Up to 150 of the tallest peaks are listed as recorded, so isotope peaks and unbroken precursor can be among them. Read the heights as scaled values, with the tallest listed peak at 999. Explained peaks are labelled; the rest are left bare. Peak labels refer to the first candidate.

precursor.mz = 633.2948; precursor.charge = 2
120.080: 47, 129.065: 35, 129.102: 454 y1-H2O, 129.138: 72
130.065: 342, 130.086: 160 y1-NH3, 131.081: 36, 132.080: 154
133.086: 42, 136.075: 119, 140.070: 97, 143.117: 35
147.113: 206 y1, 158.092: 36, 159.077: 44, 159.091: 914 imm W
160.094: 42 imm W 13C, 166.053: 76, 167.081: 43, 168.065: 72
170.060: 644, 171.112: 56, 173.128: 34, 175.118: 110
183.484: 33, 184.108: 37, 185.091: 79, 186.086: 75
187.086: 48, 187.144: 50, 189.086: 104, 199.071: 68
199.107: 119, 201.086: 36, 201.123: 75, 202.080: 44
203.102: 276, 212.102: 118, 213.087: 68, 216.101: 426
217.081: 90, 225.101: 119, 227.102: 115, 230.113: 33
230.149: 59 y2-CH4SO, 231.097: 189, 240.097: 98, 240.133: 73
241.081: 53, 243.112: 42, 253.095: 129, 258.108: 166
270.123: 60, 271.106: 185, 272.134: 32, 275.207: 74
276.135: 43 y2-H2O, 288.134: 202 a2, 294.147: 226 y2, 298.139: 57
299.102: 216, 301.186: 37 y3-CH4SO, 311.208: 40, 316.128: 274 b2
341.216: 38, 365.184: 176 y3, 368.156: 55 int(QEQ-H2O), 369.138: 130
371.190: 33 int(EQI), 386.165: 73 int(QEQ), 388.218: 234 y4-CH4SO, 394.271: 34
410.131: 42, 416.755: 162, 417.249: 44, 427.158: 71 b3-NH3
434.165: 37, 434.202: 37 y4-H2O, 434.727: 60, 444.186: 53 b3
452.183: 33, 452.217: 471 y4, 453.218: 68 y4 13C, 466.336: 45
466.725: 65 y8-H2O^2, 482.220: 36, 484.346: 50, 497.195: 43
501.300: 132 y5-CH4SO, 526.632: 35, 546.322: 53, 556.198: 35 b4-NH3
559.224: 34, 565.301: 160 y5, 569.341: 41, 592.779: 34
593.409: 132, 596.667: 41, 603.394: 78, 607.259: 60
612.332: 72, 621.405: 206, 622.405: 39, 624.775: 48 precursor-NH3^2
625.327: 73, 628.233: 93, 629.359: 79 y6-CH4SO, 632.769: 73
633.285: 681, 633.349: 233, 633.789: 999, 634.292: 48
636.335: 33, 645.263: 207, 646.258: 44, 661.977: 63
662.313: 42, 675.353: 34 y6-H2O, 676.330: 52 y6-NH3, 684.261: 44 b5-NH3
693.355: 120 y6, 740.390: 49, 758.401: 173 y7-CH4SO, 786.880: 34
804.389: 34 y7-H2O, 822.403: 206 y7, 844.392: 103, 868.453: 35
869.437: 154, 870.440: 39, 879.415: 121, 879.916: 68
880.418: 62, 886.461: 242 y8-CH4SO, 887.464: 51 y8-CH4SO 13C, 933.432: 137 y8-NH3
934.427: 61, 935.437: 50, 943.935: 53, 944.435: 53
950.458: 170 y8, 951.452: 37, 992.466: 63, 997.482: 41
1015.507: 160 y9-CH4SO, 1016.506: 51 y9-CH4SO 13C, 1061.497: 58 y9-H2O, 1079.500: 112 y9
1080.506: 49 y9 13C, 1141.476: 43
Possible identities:
  WEQEQISAM(ox)K [secure, 99%]
Calculated mass: 1264.5758 Da
Mass error: -0.6 ppm
Intensity explained: 36%
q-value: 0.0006

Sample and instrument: The sample under study is from Marchantia polymorpha. Digested with trypsin. MS2 spectra: HCD, acquired on Orbitrap Exploris 480.